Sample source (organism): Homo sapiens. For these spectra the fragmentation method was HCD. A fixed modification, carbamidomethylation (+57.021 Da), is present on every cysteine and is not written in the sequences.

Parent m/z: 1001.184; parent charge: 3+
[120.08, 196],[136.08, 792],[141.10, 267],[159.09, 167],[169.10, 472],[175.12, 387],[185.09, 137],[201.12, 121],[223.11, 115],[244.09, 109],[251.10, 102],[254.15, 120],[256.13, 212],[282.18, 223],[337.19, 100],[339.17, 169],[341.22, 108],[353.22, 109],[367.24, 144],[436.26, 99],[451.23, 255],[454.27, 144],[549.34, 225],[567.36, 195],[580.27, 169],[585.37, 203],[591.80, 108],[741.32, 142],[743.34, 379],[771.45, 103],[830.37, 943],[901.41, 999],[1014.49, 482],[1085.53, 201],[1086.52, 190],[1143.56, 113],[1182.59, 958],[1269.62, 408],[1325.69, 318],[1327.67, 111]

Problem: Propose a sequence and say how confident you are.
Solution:
#1 LGLTTVWEDQLSYLLSPALASYEFER (0.99)

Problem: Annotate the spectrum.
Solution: imm. F at 120.08 | imm. Y at 136.08 | internal PA-CO at 141.10 | imm. W at 159.09 | internal PA at 169.10 | y1 at 175.12 | internal SP at 185.09 | internal TV at 201.12 | internal SY-CO at 223.11 | internal DQ at 244.09 | internal SY at 251.10 | internal SPA at 256.13 | internal PAL at 282.18 | internal PALA at 353.22 | b4-H2O at 367.24 | y3 at 451.23 | b6-H2O at 567.36 | y4 at 580.27 | b6 at 585.37 | y10++ at 591.80 | y5 at 743.34 | b7 at 771.45 | y6 at 830.37 | y7 at 901.41 | y8 at 1014.49 | y9 at 1085.53 | b10 at 1143.56 | y10 at 1182.59 | y11 at 1269.62